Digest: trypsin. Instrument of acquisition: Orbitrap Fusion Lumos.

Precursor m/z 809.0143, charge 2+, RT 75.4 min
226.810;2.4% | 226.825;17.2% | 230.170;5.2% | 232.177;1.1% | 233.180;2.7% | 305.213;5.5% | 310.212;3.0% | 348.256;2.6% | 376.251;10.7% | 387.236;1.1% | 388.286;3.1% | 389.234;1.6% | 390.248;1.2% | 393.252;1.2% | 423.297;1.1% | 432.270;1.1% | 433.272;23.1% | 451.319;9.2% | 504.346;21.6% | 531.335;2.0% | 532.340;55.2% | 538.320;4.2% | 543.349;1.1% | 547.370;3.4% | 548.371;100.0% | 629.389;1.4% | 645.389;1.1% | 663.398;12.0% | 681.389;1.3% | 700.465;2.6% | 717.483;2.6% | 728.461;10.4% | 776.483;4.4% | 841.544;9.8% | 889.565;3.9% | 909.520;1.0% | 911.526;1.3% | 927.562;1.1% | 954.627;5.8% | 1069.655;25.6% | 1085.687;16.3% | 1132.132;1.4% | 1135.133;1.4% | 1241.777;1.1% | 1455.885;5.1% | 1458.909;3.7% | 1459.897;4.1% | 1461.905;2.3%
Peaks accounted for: intact tag at 305.21; int(PVL) at 310.21; a1 at 348.26; b1 at 376.25; int(PVLI) at 423.30; b2 at 433.27; y1 at 451.32; a3 at 504.35; b3 at 532.34; int(PVLID) at 538.32; y7^2 at 543.35; y2 at 548.37; b4 at 629.39; y3-H2O at 645.39; y3 at 663.40; a5 at 700.47; b5 at 728.46; y4 at 776.48; b6 at 841.54; y5 at 889.57; b7 at 954.63; b8 at 1069.66; y7 at 1085.69; y9 at 1241.78
First choice: [TMTpro]-AGVPVLIDPK[TMTpro], 0.99
Mods: a TMTpro tag on the N-terminus and a TMTpro tag on K10
Bonds covered: 9 of 9
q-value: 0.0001